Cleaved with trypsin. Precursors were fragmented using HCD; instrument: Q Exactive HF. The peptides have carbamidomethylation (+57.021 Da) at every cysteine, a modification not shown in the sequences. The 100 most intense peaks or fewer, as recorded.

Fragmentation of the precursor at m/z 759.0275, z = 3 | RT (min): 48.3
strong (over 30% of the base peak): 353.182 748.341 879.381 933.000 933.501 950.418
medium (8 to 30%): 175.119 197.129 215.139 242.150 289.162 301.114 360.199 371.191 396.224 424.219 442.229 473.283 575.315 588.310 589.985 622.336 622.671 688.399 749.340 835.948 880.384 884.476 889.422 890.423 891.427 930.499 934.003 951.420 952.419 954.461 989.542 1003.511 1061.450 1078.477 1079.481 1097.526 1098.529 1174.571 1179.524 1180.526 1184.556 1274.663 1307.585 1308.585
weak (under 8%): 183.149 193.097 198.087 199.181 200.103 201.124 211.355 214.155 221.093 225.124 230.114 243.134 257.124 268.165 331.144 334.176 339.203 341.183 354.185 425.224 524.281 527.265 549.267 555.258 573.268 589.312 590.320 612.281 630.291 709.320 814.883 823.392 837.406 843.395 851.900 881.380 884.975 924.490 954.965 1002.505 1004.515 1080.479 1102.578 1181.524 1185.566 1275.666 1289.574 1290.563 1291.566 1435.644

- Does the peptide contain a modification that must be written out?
  No reportable modification.

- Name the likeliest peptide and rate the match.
  - EIQAMGPLQQTQAMCDLANR (very high)

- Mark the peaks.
  950.418 y8, 748.341 y6, 879.381 y7, 353.182 b3-H2O, 1078.477 y9, 1179.524 y10, 424.219 b4-H2O, 951.420 y8 iso1, 215.139 a2, 473.283 y4, 442.229 b4, 880.384 y7 iso1, 371.191 b3, 1180.526 y10 iso1, 588.310 y5, 360.199 y3, 1307.585 y11, 1079.481 y9 iso1, 175.119 y1, 396.224 internal GPLQ, 749.340 y6 iso1, 289.162 y2, 242.150 internal IQ, 1308.585 y11 iso1, 952.419 y8 iso2, 1061.450 y9-NH3, 630.291 b6, 230.114 internal QT, 225.124 b2-H2O, 1181.524 y10 iso2, 214.155 internal IQ-CO, 200.103 internal QA, 881.380 y7 iso2, 1290.563 y11-NH3, 243.134 b2, 339.203 internal PLQ, 823.392 y14^2, 573.268 b5, 354.185 b3-H2O iso1, 425.224 b4-H2O iso1, 851.900 y15^2, 257.124 internal QQ, 1080.479 y9 iso2, 843.395 y15-NH3^2, 589.312 y5 iso1, 331.144 internal QAM, 612.281 b6-H2O, 1291.566 y11-NH3 iso1, 268.165 internal GPL, 814.883 y14-NH3^2, 1435.644 y12, 555.258 b5-H2O, 1289.574 y11-H2O